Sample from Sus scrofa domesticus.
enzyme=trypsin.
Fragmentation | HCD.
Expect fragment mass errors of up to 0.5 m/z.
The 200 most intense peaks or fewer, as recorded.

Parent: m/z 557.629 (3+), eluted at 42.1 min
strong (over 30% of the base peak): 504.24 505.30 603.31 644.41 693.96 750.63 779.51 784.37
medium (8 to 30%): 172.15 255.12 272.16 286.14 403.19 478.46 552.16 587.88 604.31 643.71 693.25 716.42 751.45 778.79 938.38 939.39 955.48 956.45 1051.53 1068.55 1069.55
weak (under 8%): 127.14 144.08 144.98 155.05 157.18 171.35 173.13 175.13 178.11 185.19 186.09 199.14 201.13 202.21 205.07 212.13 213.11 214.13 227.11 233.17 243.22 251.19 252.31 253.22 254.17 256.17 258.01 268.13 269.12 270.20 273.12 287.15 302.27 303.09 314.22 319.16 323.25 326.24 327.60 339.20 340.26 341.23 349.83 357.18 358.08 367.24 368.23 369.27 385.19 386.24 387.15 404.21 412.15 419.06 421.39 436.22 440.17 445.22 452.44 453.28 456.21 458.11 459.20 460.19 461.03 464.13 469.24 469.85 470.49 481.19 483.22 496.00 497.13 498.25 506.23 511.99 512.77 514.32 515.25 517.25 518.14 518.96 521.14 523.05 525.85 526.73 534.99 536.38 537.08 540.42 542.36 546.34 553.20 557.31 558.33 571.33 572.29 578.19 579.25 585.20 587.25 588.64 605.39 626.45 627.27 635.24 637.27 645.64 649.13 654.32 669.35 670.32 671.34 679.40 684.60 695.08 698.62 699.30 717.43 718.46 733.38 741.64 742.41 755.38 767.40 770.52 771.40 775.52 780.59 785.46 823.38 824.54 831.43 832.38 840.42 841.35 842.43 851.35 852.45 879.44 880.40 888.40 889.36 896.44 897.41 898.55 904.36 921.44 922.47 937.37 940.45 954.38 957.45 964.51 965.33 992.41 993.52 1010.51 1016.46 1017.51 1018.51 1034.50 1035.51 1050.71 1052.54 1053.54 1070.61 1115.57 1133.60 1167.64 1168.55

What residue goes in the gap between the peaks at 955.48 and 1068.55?
Subtraction gives 113.07, which matches the residue mass of leucine or isoleucine (L/I) (113.08).

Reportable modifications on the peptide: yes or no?
No, nothing to report.

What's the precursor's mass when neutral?
Neutral mass = 3 × (m/z − 1.00728) = 1669.865 Da.

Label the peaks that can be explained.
[(504.24, "y4"), (750.63, "y13(2+)"), (505.30, "y4 13C"), (603.31, "y5"), (643.71, "y11(2+)"), (955.48, "b9"), (604.31, "y5 13C"), (956.45, "b9 13C"), (286.14, "b3"), (1068.55, "b10"), (172.15, "b2"), (403.19, "y3"), (693.25, "y12(2+)"), (272.16, "y2"), (255.12, "y2-NH3"), (478.46, "b9(2+)"), (716.42, "y6"), (1051.53, "b10-NH3"), (778.79, "y14(2+)"), (1052.54, "b10-NH3 13C"), (269.12, "b3-NH3"), (144.08, "a2"), (717.43, "y6 13C"), (175.13, "y1"), (404.21, "y3 13C"), (831.43, "y7"), (1017.51, "y9"), (840.42, "b8")]

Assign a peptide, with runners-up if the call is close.
NGNVLREGDLVTMPR 0.99

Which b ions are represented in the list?
b2, b3, b8, b9 and b10.

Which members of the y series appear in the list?
y1, y2, y3, y4, y5, y6, y7, y9, y11, y12, y13 and y14.